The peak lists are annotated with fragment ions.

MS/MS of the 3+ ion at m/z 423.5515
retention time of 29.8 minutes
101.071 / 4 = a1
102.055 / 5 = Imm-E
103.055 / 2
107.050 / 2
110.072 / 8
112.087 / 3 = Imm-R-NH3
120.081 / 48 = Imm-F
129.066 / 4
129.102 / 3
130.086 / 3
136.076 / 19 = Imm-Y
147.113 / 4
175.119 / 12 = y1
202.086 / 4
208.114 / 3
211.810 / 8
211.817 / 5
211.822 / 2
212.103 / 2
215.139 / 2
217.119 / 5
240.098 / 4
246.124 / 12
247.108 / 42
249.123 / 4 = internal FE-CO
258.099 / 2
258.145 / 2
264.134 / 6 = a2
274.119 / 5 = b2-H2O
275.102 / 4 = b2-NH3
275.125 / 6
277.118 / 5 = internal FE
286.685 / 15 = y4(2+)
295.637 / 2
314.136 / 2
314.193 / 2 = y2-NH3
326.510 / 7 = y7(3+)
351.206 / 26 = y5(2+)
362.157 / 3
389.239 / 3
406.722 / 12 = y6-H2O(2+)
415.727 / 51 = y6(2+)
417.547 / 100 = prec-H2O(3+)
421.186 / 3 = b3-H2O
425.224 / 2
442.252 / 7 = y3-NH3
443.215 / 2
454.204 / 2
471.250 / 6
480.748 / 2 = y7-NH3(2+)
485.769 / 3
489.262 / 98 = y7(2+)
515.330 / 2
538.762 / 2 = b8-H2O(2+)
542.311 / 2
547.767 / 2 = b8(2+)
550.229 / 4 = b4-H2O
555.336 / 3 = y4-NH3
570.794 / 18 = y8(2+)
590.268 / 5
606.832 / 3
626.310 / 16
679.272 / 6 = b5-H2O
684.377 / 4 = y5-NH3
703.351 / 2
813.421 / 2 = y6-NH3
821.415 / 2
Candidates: {"QYFEEIQRR": "very high, 99%"}
Calculated mass: 1267.6309 Da
Explained intensity: 73%
Bond coverage: 6 of 8
Measured neutral mass: 1267.633 Da

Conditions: Sampled organism(s): Homo sapiens. U2OS cells expressing lysine-deficient SUMO (K0-SUMO); SUMO-conjugated proteins purified, digested with Lys-C, SUMO-modified peptides enriched, measured unfractionated and in fractions F0-F6 on a Q Exactive HF. The sample: strain: U2OS; material: cells; extract: SUMO-modified peptides enriched; method: Q Exactive HF, fractionated; fraction: fraction 2. Fragmentation = HCD.